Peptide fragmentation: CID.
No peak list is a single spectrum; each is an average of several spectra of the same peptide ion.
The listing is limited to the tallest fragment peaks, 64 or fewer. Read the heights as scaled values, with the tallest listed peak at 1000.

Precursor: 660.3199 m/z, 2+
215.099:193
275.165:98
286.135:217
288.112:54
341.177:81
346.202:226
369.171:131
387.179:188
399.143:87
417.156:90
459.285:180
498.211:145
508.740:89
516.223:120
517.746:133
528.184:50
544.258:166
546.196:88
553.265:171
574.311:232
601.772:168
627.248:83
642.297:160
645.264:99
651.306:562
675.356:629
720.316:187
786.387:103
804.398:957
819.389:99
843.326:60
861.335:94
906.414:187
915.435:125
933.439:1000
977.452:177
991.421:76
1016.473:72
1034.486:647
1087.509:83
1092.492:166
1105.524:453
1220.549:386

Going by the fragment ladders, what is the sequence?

Precursor m/z 660.3199 at 2+ works out to 1318.625 Da neutral mass.

y ladder as read from the C-terminus, with water plus a proton (19.018) as the base:
y2 275.165: +256.147 = a gap that could be K + Q
y3 346.202: +71.037 = A
y4 459.285: +113.083 = L/I
y5 574.311: +115.026 = D
y6 675.356: +101.045 = T
y7 804.398: +129.042 = E
y8 933.439: +129.041 = E
y9 1034.486: +101.047 = T
y10 1105.524: +71.038 = A
y11 1220.549: +115.025 = D
Taking the last y ion from MH+ leaves 99.08 = V

Series: b; read from: N-terminus; start: a proton (1.007):
b2 215.099: +214.092 = a gap that could be D + V
b3 286.135: +71.036 = A
b4 387.179: +101.044 = T
b5 516.223: +129.044 = E
b6 645.264: +129.041 = E
b8 861.335: +216.071 = a gap that could be D + T, or E + S

So far the sequence reads VDATEETDLA[gap 256.147], with masses in place of the unread parts. Any L could be I.

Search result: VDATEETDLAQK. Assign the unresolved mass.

256.147 Da is QK, whose residues add up to 256.154.
The whole peptide comes to 1318.625 Da, against 1318.625 measured.

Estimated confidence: 0.99
Fragment annotation: 275.165 [y2+ +QK]; 346.202 [y3+ +A]; 459.285 [y4+ +L]; 574.311 [y5+ +D]; 675.356 [y6+ +T]; 804.398 [y7+ +E]; 933.439 [y8+ +E]; 1034.486 [y9+ +T]; 517.746 [y9++]; 1105.524 [y10+ +A]; 553.265 [y10++]; 1220.549 [y11+ +D]; 215.099 [b2+ +VD]; 286.135 [b3+ +A]; 387.179 [b4+ +T]; 516.223 [b5+ +E]; 645.264 [b6+ +E]; 861.335 [b8+ +TD]; 786.387 [y7-H2O+]; 915.435 [y8-H2O+]; 1016.473 [y9-H2O+]; 508.740 [y9-H2O++]; 1087.509 [y10-H2O+]; 544.258 [y10-H2O++]; 601.772 [y11-H2O++]; 369.171 [b4-H2O+]; 498.211 [b5-H2O+]; 627.248 [b6-H2O+]; 843.326 [b8-H2O+]; 651.306 [precursor-H2O++]; 288.112 [internal-DAT]; 417.156 [internal-DATE]